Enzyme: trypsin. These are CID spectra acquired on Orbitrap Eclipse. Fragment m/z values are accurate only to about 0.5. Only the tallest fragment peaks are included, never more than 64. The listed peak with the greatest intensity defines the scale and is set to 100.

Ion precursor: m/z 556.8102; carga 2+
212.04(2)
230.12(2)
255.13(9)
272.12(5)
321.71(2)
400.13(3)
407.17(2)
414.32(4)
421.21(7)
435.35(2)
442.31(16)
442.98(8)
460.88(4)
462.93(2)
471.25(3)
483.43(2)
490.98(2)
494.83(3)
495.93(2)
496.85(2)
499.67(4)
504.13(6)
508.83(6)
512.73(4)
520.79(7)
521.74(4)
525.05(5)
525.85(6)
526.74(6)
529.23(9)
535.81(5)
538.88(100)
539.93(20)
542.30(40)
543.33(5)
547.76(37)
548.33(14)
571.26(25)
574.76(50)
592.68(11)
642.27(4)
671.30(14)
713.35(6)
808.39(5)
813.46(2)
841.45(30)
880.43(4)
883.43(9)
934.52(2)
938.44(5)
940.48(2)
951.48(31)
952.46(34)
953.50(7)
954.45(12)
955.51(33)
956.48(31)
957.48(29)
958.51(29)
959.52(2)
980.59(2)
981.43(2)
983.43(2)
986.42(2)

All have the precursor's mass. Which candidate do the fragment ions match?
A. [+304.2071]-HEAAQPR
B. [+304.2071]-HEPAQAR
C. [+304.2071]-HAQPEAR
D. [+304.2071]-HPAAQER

It's A: [+304.2071]-HEAAQPR.

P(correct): 99%
Ions assigned:
  542.30 y5
  547.76 precursor-H2O++
  841.45 b5
  571.26 b2
  442.31 b1
  671.30 y6
  255.13 y2-NH3
  713.35 b4
  272.12 y2
  938.44 b6
  414.32 a1
  642.27 b3
  471.25 y4
  400.13 y3
  813.46 a5